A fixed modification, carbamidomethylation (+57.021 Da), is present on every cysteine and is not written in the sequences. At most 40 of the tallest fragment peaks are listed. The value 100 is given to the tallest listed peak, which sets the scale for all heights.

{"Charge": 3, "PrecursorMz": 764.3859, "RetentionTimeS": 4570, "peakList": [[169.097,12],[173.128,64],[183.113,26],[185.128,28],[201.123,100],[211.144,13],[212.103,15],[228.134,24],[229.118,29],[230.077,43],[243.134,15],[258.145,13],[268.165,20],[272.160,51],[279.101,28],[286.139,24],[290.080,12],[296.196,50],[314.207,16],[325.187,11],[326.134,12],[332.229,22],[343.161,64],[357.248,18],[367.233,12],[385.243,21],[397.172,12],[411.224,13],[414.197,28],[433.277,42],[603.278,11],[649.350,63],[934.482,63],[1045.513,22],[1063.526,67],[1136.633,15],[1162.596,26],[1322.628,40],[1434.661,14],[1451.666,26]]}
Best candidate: ISLAINDIECVEGIDSETGKK
Probability correct: 99%
Other contenders: none in contention
Modifications: only the fixed ones | Molecular formula: C96H163N25O37S | Theoretical neutral mass: 2290.1362 Da | Precursor mass error: -0.2 ppm | Share of listed intensity explained: 84% | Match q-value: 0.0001 | Observed mass: 2290.136 Da | Residues whose order the peaks leave open: I1-S2, I5-I8, G13-D15, S16-E17, G19-K21
Fragment matches: 201.12 is b2, 1063.53 is y10, 173.13 is a2, 343.16 is internal-IND, 649.35 is y6, 934.48 is y9, 272.16 is internal-SLA, 296.20 is b3-18, 230.08 is internal-ND, 433.28 is y4, 1322.63 is y12, 229.12 is internal-DI, 185.13 is internal-LA, 414.20 is internal-AIND, 1162.60 is y11, 183.11 is b2-18, 1451.67 is y13, 286.14 is internal-VEG, 228.13 is internal-IN, 1045.51 is y10-18, 332.23 is y3, 385.24 is b4, 357.25 is a4, 314.21 is b3, 243.13 is internal-IE, 290.08 is internal-EC, 367.23 is b4-18

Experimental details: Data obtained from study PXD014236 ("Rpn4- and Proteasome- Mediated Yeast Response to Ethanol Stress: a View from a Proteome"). The sample comes from Saccharomyces cerevisiae. Sample details: medium: YPD. Peptides were generated by digestion with trypsin. Note that the instrument was Q Exactive HF.